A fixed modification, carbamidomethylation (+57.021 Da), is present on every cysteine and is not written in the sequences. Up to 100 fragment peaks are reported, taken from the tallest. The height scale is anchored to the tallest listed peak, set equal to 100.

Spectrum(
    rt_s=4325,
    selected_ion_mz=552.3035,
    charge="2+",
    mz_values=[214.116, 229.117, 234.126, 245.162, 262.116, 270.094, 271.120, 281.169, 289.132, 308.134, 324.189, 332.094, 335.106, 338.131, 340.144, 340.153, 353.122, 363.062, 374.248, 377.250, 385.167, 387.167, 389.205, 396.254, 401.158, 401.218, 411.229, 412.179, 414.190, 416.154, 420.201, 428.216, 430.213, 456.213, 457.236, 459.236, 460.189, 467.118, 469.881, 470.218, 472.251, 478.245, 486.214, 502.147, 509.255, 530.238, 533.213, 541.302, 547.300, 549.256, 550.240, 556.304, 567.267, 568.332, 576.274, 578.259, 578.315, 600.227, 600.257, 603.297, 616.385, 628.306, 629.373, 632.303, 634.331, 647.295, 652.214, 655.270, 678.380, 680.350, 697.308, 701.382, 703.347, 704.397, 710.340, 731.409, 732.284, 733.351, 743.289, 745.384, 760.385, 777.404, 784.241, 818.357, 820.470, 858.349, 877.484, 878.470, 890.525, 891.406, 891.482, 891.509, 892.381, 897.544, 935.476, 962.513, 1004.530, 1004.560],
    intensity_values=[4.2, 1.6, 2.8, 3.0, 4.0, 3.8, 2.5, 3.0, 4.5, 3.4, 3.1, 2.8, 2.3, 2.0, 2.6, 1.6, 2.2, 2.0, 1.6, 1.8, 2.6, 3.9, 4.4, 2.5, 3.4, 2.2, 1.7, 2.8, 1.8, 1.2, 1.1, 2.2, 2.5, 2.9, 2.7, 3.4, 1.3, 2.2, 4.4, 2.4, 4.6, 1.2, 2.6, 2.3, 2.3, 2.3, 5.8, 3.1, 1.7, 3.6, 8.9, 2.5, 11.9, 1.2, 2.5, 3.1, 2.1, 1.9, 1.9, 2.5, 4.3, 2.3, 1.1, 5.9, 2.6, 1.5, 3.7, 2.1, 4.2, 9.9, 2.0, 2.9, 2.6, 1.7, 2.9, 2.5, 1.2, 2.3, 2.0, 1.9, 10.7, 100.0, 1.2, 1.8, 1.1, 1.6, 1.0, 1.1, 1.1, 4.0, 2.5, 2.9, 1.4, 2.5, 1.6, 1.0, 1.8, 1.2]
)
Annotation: 214.12 -> b2, 262.12 -> int. FN, 289.13 -> y2-NH3, 389.21 -> y6++, 420.20 -> y3, 472.25 -> int. PIFN, 549.26 -> y4-H2O, 550.24 -> y4-NH3, 567.27 -> y4, 603.30 -> int. PIFNM, 680.35 -> y5, 777.40 -> y6, 1004.53 -> y8
Putative peptide: VNIPIFNMR (almost certain, 99%)
Molecular formula: C50H82N14O12S
Monoisotopic mass: 1102.5957 Da
Mass error: -3.0 ppm
Intensity explained: 43%
Bond coverage: 6 of 8
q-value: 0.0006
Order not shown by the fragments: N7-R9

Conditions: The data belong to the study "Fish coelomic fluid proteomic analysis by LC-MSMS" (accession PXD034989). The peptides result from digestion with trypsin. The instrument used was timsTOF Pro.